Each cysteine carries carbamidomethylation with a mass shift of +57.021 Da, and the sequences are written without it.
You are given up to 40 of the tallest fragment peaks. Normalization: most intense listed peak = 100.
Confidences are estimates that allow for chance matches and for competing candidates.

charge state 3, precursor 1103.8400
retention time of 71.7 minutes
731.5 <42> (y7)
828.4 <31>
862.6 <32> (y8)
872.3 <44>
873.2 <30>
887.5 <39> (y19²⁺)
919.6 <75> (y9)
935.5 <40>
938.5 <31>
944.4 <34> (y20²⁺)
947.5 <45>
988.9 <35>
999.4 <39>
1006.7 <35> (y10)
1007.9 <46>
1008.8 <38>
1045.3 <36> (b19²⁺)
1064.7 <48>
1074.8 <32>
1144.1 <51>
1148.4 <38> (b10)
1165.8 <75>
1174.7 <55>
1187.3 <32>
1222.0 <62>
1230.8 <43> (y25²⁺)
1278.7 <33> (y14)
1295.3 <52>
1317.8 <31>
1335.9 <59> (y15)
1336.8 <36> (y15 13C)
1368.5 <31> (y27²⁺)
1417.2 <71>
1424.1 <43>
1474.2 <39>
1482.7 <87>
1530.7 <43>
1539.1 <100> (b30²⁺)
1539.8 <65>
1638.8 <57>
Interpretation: ESES(-h2o)CDCLQGFQLTHSLGGGTGSGMGTLLISK [very low]; ESESCD(-h2o)CLQGFQLTHSLGGGTGSGMGTLLISK [very low]
Localization is not certain.
Observed mass: 3308.498 Da

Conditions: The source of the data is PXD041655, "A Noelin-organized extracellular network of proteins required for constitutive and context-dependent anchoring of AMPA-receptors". The study's record names Mus musculus and Rattus norvegicus. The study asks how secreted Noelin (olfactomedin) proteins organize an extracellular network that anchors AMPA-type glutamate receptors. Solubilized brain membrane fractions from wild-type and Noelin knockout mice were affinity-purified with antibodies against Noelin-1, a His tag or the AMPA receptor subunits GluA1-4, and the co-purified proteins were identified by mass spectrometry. The protease used was trypsin. Precursor fragmentation: CID. Fragment masses are of low resolution, good to about 0.5 m/z.